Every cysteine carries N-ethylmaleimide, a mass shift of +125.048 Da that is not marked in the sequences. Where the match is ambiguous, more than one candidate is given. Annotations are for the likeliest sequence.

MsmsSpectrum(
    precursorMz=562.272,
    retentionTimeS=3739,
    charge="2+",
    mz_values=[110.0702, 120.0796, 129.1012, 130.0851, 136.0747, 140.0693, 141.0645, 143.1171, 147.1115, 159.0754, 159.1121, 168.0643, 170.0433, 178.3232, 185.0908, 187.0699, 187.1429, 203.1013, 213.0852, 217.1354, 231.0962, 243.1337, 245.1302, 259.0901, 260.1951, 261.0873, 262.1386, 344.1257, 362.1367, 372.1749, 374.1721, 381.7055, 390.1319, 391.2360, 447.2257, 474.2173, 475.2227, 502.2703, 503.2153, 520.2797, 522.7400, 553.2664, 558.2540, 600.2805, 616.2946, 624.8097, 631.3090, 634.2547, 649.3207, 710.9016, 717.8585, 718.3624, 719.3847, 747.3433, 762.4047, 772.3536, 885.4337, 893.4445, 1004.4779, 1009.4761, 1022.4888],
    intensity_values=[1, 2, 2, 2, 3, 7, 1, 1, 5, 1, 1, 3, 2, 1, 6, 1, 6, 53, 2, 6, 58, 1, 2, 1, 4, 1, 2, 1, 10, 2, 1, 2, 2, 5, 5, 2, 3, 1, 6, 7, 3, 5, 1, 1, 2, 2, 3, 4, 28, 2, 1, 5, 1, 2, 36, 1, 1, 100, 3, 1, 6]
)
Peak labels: y1 = 147.1115, y2 = 260.1951, y3 = 391.2360, y4 = 520.2797, y5 = 649.3207, y6 = 762.4047, y6++ = 381.7055, y7 = 893.4445, y7++ = 447.2257, y8 = 1022.4888, b2 = 231.0962, b3 = 362.1367, b4 = 475.2227, y1-H2O = 129.1012, y1-NH3 = 130.0851, y4-H2O = 502.2703, y5-H2O = 631.3090, y8-H2O = 1004.4779, b2-H2O = 213.0852, b3-H2O = 344.1257, a2 = 203.1013, p-H2O++ = 553.2664, int(MI-CO) = 217.1354, int(IE) = 243.1337, int(MI) = 245.1302, int(EE) = 259.0901, int(EM) = 261.0873, int(IEE) = 372.1749, int(EMI) = 374.1721, int(EEM) = 390.1319, int(EMIE) = 503.2153
Proposed sequence: TEMIEEMLK - 0.99
Modified residues: none; Explained intensity: 84%; Measured neutral mass: 1122.529 Da

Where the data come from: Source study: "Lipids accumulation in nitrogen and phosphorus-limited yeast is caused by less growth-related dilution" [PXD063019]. The study covers Yarrowia lipolytica and Rhodotorula toruloides. Conditions of this sample: strain: IFO0880; material: cells; method: label-free data-dependent acquisition, Orbitrap Fusion Lumos. Digestion was done with trypsin. Fragmentation was done with HCD.